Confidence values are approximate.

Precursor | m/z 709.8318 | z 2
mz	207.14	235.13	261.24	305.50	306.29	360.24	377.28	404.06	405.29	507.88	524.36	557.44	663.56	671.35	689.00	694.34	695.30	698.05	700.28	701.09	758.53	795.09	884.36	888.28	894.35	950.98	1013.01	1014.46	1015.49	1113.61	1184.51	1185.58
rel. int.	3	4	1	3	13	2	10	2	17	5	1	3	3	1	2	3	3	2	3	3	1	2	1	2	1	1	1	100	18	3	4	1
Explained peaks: y_3 +YWR (524.36), y_4 +F (671.35), y_7 +PMD (1014.46), y_7(2+) (507.88), y_8 +V (1113.61), y_8(2+) (557.44), y_9 +A (1184.51), b_2 +AY (235.13), b_3 +A (306.29), b_4 +V (405.29), a_2 (207.14), a_4 (377.28), y_7 13C (1015.49), y_9 13C (1185.58)
Top candidate: AYAVPMDFYWR
Estimated confidence: 99%
Competing matches: none found
Chemical formula: C69H91N15O16S; Calculated mass: 1417.6489 Da; Matched intensity: 84%; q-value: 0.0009; Measured neutral mass: 1417.649 Da

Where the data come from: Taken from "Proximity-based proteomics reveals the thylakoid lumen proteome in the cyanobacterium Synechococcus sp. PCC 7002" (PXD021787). Species listed for the study: Synechococcus sp. and Picosynechococcus sp. PCC 7002. Experimental condition: strain: PCC 7002; material: cells; medium: A+ medium, 37 °C, continuous light; treatment: biotin-phenol 2.5 mM 30 min then H2O2 10 mM 1 min (APEX2 labelling); extract: streptavidin enrichment of biotinylated proteins, on-bead trypsin digest. For digestion, trypsin was used. These spectra were measured on Q Exactive HF-X. Fragment m/z values are accurate only to about 0.5.